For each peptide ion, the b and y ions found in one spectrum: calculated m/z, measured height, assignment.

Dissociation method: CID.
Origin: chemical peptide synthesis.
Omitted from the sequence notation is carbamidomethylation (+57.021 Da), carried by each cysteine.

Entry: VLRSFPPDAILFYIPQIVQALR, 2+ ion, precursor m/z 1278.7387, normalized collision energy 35
359.240  0.31 <y3>
369.261  1.35 <b3>
456.293  1.42 <b4>
487.299  0.38 <y4>
586.367  1.09 <y5>
603.361  2.99 <b5>
605.353  0.68 <b11²⁺>
674.393  0.70 <y11²⁺>
678.887  1.74 <b12²⁺>
699.451  1.49 <y6>
700.414  2.04 <b6>
760.419  0.86 <b13²⁺>
787.477  1.59 <y13²⁺>
797.467  2.20 <b7>
827.510  1.03 <y7>
865.487  1.13 <b15²⁺>
880.509  0.81 <y15²⁺>
912.494  61.87 <b8>
924.562  12.22 <y8>
929.035  0.82 <y16²⁺>
929.517  2.73 <b16²⁺>
977.562  6.13 <y17²⁺>
983.531  5.09 <b9>
986.059  1.84 <b17²⁺>
1035.593  1.44 <b18²⁺>
1037.647  4.53 <y9>
1094.612  5.02 <y19²⁺>
1096.615  3.19 <b10>
1099.622  1.12 <b19²⁺>
1172.662  6.26 <y20²⁺>
1191.683  3.73 <b21²⁺>
1200.710  5.41 <y10>
1209.699  3.69 <b11>
1229.204  1.83 <y21²⁺>
1347.778  12.31 <y11>
1356.767  1.34 <b12>
1460.862  4.73 <y12>
1519.831  5.16 <b13>
1573.946  3.59 <y13>
1632.915  8.59 <b14>
1644.984  100.00 <y14>
1729.968  0.14 <b15>
1760.010  2.10 <y15>
1857.063  2.32 <y16>
1858.026  1.59 <b16>
1954.116  9.90 <y17>
1971.110  0.83 <b17>

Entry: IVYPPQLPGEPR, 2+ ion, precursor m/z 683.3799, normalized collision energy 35
213.160  1.60 <b2>
272.172  5.32 <y2>
376.223  3.12 <b3>
398.719  0.13 <y7²⁺>
401.214  0.10 <y3>
447.246  1.29 <y8²⁺>
458.236  0.29 <y4>
473.276  0.93 <b4>
495.772  100.00 <y9²⁺>
555.289  7.92 <y5>
570.329  0.15 <b5>
577.304  65.23 <y10²⁺>
626.838  0.86 <y11²⁺>
668.373  1.53 <y6>
698.387  0.86 <b6>
796.431  0.35 <y7>
811.471  6.68 <b7>
893.484  4.94 <y8>
908.524  0.20 <b8>
965.545  0.11 <b9>
990.537  20.58 <y9>
1094.588  4.52 <b10>
1153.600  5.86 <y10>
1191.641  0.14 <b11>
1252.668  0.06 <y11>

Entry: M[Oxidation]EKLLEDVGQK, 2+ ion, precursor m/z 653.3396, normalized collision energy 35
275.171  3.11 <y2>
277.085  7.70 <b2>
316.178  0.05 <b5²⁺>
332.193  16.39 <y3>
338.169  0.32 <y6²⁺>
405.180  9.56 <b3>
431.261  100.00 <y4>
438.213  2.58 <b7²⁺>
451.253  2.24 <y8²⁺>
487.747  3.30 <b8²⁺>
515.301  28.76 <y9²⁺>
516.258  1.66 <b9²⁺>
518.264  20.43 <b4>
546.288  23.01 <y5>
579.822  2.73 <y10²⁺>
580.287  2.73 <b10²⁺>
631.348  16.44 <b5>
675.331  29.98 <y6>
760.391  14.88 <b6>
788.415  61.52 <y7>
875.418  86.82 <b7>
901.499  63.62 <y8>
974.486  13.60 <b8>
1029.594  19.34 <y9>
1031.508  4.34 <b9>
1158.636  2.70 <y10>
1159.566  13.21 <b10>

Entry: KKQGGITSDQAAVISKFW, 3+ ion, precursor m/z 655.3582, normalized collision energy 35
205.097  6.79 <y1>
250.153  0.18 <b5²⁺>
257.197  1.04 <b2>
284.150  0.71 <y4²⁺>
306.695  0.35 <b6²⁺>
340.692  0.65 <y5²⁺>
352.166  15.81 <y2>
357.219  2.01 <b7²⁺>
385.256  1.23 <b3>
390.226  0.68 <y6²⁺>
400.735  1.04 <b8²⁺>
425.745  1.14 <y7²⁺>
442.277  1.80 <b4>
458.248  17.68 <b9²⁺>
461.263  0.63 <y8²⁺>
480.261  14.93 <y3>
499.299  4.92 <b5>
522.278  11.60 <b10²⁺>
525.293  24.55 <y9²⁺>
557.796  37.99 <b11²⁺>
567.293  40.11 <y4>
582.806  0.71 <y10²⁺>
593.315  52.39 <b12²⁺>
612.383  9.92 <b6>
642.849  50.20 <b13²⁺>
676.846  1.83 <y12²⁺>
680.377  64.79 <y5>
699.391  56.45 <b14²⁺>
713.430  4.76 <b7>
742.907  31.86 <b15²⁺>
761.899  1.50 <y14²⁺>
779.445  48.46 <y6>
790.409  0.84 <y15²⁺>
800.462  4.31 <b8>
806.954  50.24 <b16²⁺>
850.482  36.25 <y7>
854.439  2.90 <y16²⁺>
880.489  100.00 <b17²⁺>
915.489  11.85 <b9>
918.486  7.14 <y17²⁺>
921.519  14.93 <y8>
1043.548  2.38 <b10>
1049.578  4.27 <y9>
1114.585  2.53 <b11>
1164.605  0.39 <y10>
1185.622  1.83 <b12>
1251.637  0.57 <y11>
1284.691  0.94 <b13>
1352.684  0.31 <y12>
1397.775  0.27 <b14>
1484.807  0.04 <b15>

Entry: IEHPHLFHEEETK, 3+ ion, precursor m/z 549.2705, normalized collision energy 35
243.134  11.33 <b2>
248.160  27.17 <y2>
307.656  0.39 <b5²⁺>
318.148  0.84 <y5²⁺>
364.198  3.12 <b6²⁺>
377.203  1.98 <y3>
380.193  28.52 <b3>
386.677  8.33 <y6²⁺>
437.732  4.14 <b7²⁺>
460.211  5.93 <y7²⁺>
477.246  0.73 <b4>
506.246  14.40 <y4>
506.262  14.40 <b8²⁺>
516.753  8.86 <y8²⁺>
570.783  1.80 <b9²⁺>
585.283  8.62 <y9²⁺>
614.305  5.93 <b5>
633.809  100.00 <y10²⁺>
635.288  30.71 <y5>
635.304  30.71 <b10²⁺>
699.826  87.94 <b11²⁺>
702.339  64.01 <y11²⁺>
727.389  4.69 <b6>
750.349  3.76 <b12²⁺>
766.860  13.70 <y12²⁺>
772.347  8.58 <y6>
874.457  5.10 <b7>
919.416  5.05 <y7>
1011.516  1.09 <b8>
1032.500  3.49 <y8>
1140.558  0.28 <b9>
1169.559  8.62 <y9>
1266.611  0.68 <y10>
1398.644  0.08 <b11>

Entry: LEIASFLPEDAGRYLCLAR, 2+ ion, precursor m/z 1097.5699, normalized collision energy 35
356.218  3.51 <b3>
359.240  1.00 <y3>
427.255  3.10 <b4>
514.287  3.12 <b5>
519.271  2.87 <y4>
540.293  26.10 <y9²⁺>
597.806  11.54 <y10²⁺>
632.355  4.04 <y5>
661.356  9.54 <b6>
662.327  3.73 <y11²⁺>
700.364  0.49 <b13²⁺>
710.854  17.88 <y12²⁺>
767.396  8.64 <y13²⁺>
774.440  7.02 <b7>
781.896  0.26 <b14²⁺>
795.418  13.18 <y6>
838.438  0.71 <b15²⁺>
840.930  7.72 <y14²⁺>
871.492  1.07 <b8>
884.446  7.89 <y15²⁺>
918.453  0.60 <b16²⁺>
919.965  6.94 <y16²⁺>
951.519  1.19 <y7>
976.507  88.77 <y17²⁺>
1000.535  0.92 <b9>
1008.541  2.41 <y8>
1010.514  1.14 <b18²⁺>
1041.028  1.88 <y18²⁺>
1079.578  100.00 <y9>
1115.562  3.74 <b10>
1186.599  0.59 <b11>
1194.605  8.04 <y10>
1323.647  0.50 <y11>
1399.722  5.12 <b13>
1420.700  8.31 <y12>
1533.784  1.36 <y13>
1562.785  1.56 <b14>
1675.869  3.87 <b15>
1680.853  0.29 <y14>
1767.885  0.31 <y15>
1835.900  0.76 <b16>
1838.922  0.29 <y16>
1948.984  0.79 <b17>
1952.006  0.30 <y17>